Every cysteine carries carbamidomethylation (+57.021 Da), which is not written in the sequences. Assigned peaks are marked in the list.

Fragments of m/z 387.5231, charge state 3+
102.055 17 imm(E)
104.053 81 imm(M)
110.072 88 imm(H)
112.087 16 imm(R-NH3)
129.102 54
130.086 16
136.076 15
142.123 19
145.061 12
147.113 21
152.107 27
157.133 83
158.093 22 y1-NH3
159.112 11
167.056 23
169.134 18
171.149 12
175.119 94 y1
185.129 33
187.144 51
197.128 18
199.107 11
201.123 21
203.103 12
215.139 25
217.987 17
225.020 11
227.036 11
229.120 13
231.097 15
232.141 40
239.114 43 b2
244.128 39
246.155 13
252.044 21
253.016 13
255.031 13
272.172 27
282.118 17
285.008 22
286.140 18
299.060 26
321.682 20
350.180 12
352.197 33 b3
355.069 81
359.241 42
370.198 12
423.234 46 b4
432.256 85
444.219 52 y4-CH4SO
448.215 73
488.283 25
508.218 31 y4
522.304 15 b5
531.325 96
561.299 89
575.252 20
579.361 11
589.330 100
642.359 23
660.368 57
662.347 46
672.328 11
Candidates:
1) THIAVMGM(ox)ER - 90%
2) THIAVM(ox)GMER - 5%
The peaks do not settle the modification site.
Modified residues: oxidation on M8
Monoisotopic mass: 1159.5478 Da
Precursor error: -0.3 ppm
Precursor neutral mass: 1159.547 Da
Residues whose order the peaks leave open: T1-H2, G7-E9

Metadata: Enzymatic digestion was performed using trypsin. Acquired on Q Exactive HF with HCD.